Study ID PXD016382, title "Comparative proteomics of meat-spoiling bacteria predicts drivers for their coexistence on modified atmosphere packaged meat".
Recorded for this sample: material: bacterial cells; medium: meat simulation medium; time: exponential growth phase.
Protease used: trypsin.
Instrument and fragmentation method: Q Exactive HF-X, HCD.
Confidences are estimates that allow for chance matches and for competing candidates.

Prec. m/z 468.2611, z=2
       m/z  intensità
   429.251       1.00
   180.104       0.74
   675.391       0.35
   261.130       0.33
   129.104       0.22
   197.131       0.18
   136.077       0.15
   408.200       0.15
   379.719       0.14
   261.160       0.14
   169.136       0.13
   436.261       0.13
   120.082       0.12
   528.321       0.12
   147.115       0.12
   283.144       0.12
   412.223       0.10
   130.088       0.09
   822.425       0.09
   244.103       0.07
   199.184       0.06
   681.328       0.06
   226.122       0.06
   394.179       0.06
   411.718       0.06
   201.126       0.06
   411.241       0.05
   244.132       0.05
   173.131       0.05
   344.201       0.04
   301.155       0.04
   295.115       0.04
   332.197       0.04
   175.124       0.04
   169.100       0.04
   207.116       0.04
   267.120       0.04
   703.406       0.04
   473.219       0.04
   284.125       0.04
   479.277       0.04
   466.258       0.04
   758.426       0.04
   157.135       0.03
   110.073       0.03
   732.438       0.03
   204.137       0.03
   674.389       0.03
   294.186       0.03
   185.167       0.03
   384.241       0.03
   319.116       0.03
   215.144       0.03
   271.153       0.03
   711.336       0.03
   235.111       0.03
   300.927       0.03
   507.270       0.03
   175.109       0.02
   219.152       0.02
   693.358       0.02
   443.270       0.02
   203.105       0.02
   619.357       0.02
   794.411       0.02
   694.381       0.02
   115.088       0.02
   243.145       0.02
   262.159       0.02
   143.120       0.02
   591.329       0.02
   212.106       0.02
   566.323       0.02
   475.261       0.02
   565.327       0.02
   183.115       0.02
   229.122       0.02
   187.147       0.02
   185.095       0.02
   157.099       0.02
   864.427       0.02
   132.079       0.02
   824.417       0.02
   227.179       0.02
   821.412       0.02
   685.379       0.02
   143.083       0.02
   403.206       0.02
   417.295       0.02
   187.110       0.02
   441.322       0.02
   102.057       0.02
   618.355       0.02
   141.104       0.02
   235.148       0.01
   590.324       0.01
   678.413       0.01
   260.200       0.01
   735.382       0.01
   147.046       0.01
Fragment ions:
147.115 y1 +K
261.160 y2 +N
332.197 y3 +A
429.251 y4 +P
528.321 y5 +V
675.391 y6 +F
822.425 y7 +M(ox)
411.718 y7^2
261.130 b2 +LM(ox)
408.200 b3 +F
507.270 b4 +V
129.104 y1-H2O
130.088 y1-NH3
244.132 y2-NH3
411.241 y4-H2O
412.223 y4-NH3
758.426 y7-CH4SO
379.719 y7-CH4SO^2
403.206 y7-NH3^2
197.131 b2-CH4SO
344.201 b3-CH4SO
443.270 b4-CH4SO
479.277 a4
436.261 precursor-CH4SO^2
141.104 internal-PA-CO
169.100 internal-PA
267.120 internal-M(ox)F-CO
283.144 internal-PAN
295.115 internal-M(ox)F
120.082 Imm-F
Ranked matches:
1. LM(ox)FVPANK [0.99]
Modifications: oxidation on M2
Elemental formula: C43H70N10O11S
Theoretical neutral mass: 934.4946 Da
Error: +13.9 ppm
Share of listed intensity explained: 58%
Cleavages seen: 7 of 7
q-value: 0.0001
Precursor neutral mass: 934.508 Da